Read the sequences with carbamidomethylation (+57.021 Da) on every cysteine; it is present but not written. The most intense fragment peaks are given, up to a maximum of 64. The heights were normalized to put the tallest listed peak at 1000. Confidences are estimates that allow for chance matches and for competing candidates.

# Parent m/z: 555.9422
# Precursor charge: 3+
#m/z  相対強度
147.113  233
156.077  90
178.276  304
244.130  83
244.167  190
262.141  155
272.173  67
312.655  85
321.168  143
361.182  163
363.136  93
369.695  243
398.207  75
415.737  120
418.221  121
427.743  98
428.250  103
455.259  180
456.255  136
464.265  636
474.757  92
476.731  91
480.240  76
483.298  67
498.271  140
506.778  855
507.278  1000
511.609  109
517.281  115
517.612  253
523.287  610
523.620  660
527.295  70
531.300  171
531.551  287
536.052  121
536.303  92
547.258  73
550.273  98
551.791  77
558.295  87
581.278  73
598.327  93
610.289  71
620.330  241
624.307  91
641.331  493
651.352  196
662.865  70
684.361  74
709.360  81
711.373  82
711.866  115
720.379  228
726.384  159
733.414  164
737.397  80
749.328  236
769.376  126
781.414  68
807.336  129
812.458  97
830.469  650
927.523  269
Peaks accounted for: 147.113 [y1], 262.141 [y2], 620.330 [y5], 733.414 [y6], 830.469 [y7], 415.737 [y7++], 927.523 [y8], 464.265 [y8++], 769.376 [y13++], 244.130 [b2], 558.295 [b5], 812.458 [y7-H2O], 455.259 [y8-H2O++], 662.865 [y12-H3PO4++], 720.379 [y13-H3PO4++], 641.331 [b6-H3PO4], 321.168 [b6-H3PO4++], 369.695 [b7-H3PO4++], 418.221 [b8-H3PO4++], 711.373 [b13-H3PO4++], 523.287 [prec-H3PO4+++], 550.273 [prec-NH3+++], 684.361 [int. PLTKED], 523.620 [prec-H3PO4+++ iso1], 711.866 [b13-H3PO4++ iso1]
Putative peptide: KDKEGT[Phospho]PPLTKEDK, probability 99%
Elemental formula: C68H117N18O28P
Calculated monoisotopic mass: 1664.8022 Da
Precursor mass error: +1.5 ppm
Cleavages seen: 9 of 13
Measured neutral mass: 1664.805 Da

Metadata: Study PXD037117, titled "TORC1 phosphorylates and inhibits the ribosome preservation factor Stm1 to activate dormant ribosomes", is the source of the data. Organisms in this study: Saccharomyces cerevisiae and Homo sapiens. The sample: extract: phosphopeptides (Fe(III)-IMAC enrichment). Instrument for these spectra: Orbitrap Fusion Lumos.